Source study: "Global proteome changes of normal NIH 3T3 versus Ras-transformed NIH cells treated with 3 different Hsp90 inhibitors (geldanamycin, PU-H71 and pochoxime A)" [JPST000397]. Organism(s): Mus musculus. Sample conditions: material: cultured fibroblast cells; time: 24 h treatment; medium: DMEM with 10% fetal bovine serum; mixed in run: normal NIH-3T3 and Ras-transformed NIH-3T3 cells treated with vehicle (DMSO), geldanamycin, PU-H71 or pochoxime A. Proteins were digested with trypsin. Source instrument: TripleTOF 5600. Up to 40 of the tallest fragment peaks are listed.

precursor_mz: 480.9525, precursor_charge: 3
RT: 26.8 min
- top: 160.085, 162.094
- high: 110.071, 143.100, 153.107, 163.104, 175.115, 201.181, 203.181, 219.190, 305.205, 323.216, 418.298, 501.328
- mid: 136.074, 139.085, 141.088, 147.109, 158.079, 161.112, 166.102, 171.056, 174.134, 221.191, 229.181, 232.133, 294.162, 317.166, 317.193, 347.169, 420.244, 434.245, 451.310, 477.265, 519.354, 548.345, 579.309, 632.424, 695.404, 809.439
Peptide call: [iTRAQ8plex]-ITLNNVGHLR, 0.90
Modified residues: an iTRAQ 8-plex tag on the N-terminus
Elemental formula: C56[13C]7H109N20[15N]O17
Calculated monoisotopic mass: 1439.8516 Da
Explained intensity: 16%
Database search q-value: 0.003
Species: Mus musculus
Measured neutral mass: 1439.836 Da
Peak annotations: {"b1": 418.30, "H immonium": 110.07, "b2-H2O": 501.33, "y6": 695.40, "y7": 809.44, "b2": 519.35, "b3": 632.42}